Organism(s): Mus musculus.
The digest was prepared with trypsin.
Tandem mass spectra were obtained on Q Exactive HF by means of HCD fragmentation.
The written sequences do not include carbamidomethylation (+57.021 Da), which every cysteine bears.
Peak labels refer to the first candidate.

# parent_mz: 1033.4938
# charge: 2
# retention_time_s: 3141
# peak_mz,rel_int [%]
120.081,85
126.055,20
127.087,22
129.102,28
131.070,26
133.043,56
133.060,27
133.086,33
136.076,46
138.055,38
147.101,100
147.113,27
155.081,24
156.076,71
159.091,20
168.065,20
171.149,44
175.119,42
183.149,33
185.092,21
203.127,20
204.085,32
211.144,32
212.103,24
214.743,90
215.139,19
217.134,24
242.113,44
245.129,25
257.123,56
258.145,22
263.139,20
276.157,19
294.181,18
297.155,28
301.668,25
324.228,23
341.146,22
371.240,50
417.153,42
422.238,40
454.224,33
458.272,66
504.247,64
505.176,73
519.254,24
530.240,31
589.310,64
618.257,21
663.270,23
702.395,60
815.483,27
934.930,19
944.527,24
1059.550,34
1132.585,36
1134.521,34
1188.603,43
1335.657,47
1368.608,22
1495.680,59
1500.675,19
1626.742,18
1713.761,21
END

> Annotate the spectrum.
* 120.081 = imm(F)
* 458.272 = y4
* 589.310 = y5
* 702.395 = y6
* 1495.680 = y12
* 133.043 = imm(C(cam))
* 371.240 = y3
* 1335.657 = y11
* 242.113 = internal GPS
* 171.149 = a2
* 1188.603 = y10
* 175.119 = y1
* 422.238 = b5-H2O
* 1059.550 = y9
* 815.483 = y7
* 944.527 = y8
* 1713.761 = y14
* 1626.742 = y13

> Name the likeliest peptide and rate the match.
#1 VVGPSMCFEDEIIMSPVR (99%)

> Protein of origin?
Protein FAM3D (Fam3d, P97805), residues 76 to 93.

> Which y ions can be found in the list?
y1, y3, y4, y5, y6, y7, y8, y9, y10, y11, y12, y13 and y14.

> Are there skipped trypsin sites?
It has none.

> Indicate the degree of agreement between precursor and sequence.
Against the calculated m/z of 1033.4914, the error is +2.3 ppm.